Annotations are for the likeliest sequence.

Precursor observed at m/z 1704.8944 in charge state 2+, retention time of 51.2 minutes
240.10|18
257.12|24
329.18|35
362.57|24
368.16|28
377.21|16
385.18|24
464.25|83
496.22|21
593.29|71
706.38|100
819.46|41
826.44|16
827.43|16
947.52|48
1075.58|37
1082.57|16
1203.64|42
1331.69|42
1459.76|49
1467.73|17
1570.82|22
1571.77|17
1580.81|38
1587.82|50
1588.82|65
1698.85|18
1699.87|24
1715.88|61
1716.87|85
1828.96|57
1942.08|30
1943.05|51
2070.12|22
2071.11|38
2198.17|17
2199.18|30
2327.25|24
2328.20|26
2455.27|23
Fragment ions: 257.12 (QQ internal), 329.18 (b(3)), 377.21 (y(3)), 385.18 (QQQ internal), 464.25 (y(4)), 593.29 (y(5)), 706.38 (y(6)), 819.46 (y(7)), 826.44 (b(7)), 947.52 (y(8)), 1075.58 (y(9)), 1082.57 (b(9)), 1203.64 (y(10)), 1331.69 (y(11)), 1459.76 (y(12)), 1467.73 (b(12)), 1580.81 (b(13)), 1587.82 (y(13)), 1588.82 (y(13) isotope), 1698.85 (y(14)-NH3), 1715.88 (y(14)), 1716.87 (y(14) isotope), 1828.96 (y(15)), 2070.12 (y(17)), 2198.17 (y(18)), 2199.18 (y(18) isotope), 2455.27 (y(20))
Rank 1: SLQIQQQQQQ[Deamidated]QQLLQQQQQQQILESTTR 70% / SLQIQQQQQQQQ[Deamidated]LLQQQQQQQILESTTR 10% / SLQIQQQQQQQ[Deamidated]QLLQQQQQQQILESTTR 10%
Localization is not certain.
Source protein: PH domain-containing protein DDB_G0275795 (DDB_G0275795, Q1ZXL0)
Location: 85-112
Measured neutral mass: 3407.774 Da

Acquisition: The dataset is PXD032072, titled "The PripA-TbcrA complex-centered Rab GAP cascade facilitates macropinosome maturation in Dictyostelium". Species of origin: Dictyostelium discoideum. Proteolytic enzyme: trypsin. Acquired on Q Exactive with HCD.